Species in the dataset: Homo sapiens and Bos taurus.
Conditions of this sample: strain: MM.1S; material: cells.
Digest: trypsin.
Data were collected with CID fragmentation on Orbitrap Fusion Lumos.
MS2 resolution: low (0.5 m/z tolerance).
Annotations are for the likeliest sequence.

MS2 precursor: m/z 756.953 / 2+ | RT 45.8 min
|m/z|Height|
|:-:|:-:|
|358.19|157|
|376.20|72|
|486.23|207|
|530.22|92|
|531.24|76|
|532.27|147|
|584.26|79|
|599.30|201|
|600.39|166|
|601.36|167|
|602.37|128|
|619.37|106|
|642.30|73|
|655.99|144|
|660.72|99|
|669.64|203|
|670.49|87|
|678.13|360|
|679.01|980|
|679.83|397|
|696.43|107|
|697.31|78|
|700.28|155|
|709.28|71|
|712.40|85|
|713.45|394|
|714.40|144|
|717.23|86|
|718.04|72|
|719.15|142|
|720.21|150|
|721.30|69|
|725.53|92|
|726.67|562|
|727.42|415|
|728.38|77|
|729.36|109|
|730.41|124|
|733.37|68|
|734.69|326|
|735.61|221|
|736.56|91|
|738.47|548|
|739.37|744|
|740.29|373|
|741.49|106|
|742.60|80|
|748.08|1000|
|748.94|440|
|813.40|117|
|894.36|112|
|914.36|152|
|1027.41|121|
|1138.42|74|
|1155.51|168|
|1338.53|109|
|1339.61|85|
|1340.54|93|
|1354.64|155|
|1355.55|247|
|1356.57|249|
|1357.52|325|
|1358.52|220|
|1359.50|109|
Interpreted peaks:
- 358.19: b(1)
- 486.23: b(2)
- 532.27: y(2)
- 599.30: b(3)
- 601.36: y(3)-H2O
- 619.37: y(3)
- 700.28: b(4)
- 729.36: a(5)
- 739.37: b(5)-H2O or y(4)-NH3
- 748.08: p-H2O²⁺
- 813.40: y(5)
- 894.36: b(6)
- 914.36: y(6)
- 1155.51: y(8)
Suggested sequence: [TMT6plex]-QQLTGHSK[TMT6plex]R, probability 99%
Modifications: a TMT 6/10/11-plex tag on the N-terminus and a TMT 6/10/11-plex tag on K8
From protein: Talin-1 (TLN1, Q9Y490)
Species: Homo sapiens
Measured neutral mass: 1511.891 Da
Order not shown by the fragments: G5-H6, K8-R9